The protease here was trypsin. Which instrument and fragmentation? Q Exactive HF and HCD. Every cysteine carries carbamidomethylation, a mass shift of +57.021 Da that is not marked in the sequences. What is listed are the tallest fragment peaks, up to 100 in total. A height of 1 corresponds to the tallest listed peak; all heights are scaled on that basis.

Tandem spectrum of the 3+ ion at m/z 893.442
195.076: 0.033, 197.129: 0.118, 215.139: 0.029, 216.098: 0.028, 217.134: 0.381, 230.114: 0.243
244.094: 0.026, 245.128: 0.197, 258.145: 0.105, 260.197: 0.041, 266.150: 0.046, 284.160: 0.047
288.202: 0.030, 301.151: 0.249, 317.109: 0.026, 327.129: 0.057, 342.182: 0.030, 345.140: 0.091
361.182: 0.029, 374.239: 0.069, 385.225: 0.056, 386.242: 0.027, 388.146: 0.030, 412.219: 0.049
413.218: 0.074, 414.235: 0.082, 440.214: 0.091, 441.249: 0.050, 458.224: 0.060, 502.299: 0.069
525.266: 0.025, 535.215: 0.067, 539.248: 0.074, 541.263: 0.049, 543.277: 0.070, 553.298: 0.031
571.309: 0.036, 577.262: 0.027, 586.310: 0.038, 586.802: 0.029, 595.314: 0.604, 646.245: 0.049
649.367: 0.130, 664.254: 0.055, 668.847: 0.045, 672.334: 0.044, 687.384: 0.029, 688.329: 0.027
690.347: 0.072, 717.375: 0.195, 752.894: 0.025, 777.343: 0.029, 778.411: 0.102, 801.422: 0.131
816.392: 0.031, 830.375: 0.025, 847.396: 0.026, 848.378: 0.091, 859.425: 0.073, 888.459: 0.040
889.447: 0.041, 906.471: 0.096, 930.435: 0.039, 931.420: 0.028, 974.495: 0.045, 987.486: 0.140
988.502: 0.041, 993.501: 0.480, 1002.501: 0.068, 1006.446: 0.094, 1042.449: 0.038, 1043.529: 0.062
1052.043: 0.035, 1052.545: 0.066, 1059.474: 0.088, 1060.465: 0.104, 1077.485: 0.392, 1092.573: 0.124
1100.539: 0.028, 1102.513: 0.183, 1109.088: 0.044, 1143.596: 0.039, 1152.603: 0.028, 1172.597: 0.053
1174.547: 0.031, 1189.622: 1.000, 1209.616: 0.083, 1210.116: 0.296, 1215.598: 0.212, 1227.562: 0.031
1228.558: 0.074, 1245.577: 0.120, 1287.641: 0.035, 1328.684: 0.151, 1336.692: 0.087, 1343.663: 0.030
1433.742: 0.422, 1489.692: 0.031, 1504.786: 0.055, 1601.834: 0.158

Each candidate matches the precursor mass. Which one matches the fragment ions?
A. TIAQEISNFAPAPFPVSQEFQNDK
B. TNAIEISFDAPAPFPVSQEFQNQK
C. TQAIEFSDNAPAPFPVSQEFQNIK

Result: C, TQAIEFSDNAPAPFPVSQEFQNIK.

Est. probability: 99%
Fragment assignments: 197.129 int PV | 216.098 int SQ | 217.134 int PF-CO | 230.114 b2 | 245.128 int PF | 260.197 y2 | 266.150 int PAP | 284.160 int PVS | 301.151 b3 | 317.109 int SDN | 327.129 int SQE-H2O | 342.182 int PFP | 345.140 int SQE | 374.239 y3 | 386.242 a4 | 388.146 int SDNA | 412.219 int PVSQ | 413.218 int PAPF | 414.235 b4 | 441.249 int PFPV | 502.299 y4 | 525.266 b5-H2O | 541.263 int PVSQE | 543.277 b5 | 586.310 y10-H2O^2 | 586.802 y10-NH3^2 | 595.314 y10^2 | 649.367 y5 | 668.847 y11^2 | 672.334 b6-H2O | 688.329 int PVSQEF | 690.347 b6 | 717.375 y12^2 | 752.894 y13^2 | 778.411 y6 | 801.422 y14^2 | 888.459 y7-H2O | 889.447 y7-NH3 | 906.471 y7 | 993.501 y8 | 1006.446 b9 | 1059.474 b10-H2O | 1060.465 b10-NH3 | 1077.485 b10 | 1092.573 y9 | 1172.597 y10-NH3 | 1174.547 b11 | 1189.622 y10 | 1227.562 b12-H2O | 1228.558 b12-NH3 | 1245.577 b12 | 1336.692 y11 | 1433.742 y12 | 1489.692 b14 | 1504.786 y13 | 1601.834 y14